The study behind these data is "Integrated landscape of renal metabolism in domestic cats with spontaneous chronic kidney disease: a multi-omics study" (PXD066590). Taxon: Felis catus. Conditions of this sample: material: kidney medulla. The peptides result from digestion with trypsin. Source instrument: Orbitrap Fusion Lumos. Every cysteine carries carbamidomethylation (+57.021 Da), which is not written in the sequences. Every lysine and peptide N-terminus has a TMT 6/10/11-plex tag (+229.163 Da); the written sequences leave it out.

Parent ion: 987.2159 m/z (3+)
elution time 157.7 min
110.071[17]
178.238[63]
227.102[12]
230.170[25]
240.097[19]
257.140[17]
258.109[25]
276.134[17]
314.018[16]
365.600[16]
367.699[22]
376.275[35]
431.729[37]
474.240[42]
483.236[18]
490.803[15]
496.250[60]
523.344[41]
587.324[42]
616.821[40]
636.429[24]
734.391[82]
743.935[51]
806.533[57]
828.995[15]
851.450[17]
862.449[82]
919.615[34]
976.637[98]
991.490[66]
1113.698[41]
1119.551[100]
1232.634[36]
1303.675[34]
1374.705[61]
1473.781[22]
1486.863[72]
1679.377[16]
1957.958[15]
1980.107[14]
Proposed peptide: EDIFQEQLAAVPEFHGLGLLFK (confidence 0.99)
PTMs: only the fixed ones
Elemental formula: C134[13C]8H217N29[15N]2O37
Precursor mass error: -0.1 ppm
Bonds covered: 17 of 21
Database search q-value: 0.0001
Species: Felis catus
Residues the ladder does not order: E1-D2, P12-F14, G18-L19
Peak labels: 110.07 [imm. H], 227.10 [int PE], 230.17 [intact tag], 240.10 [int QE-H2O], 258.11 [int QE], 276.13 [int FQ], 376.28 [y1], 474.24 [b2], 523.34 [y2], 587.32 [b3], 636.43 [y3], 734.39 [b4], 743.94 [y11++], 806.53 [y5], 862.45 [b5], 919.62 [y6], 976.64 [y7], 991.49 [b6], 1113.70 [y8], 1119.55 [b7], 1232.63 [b8], 1303.68 [b9], 1374.71 [b10], 1473.78 [b11], 1486.86 [y11]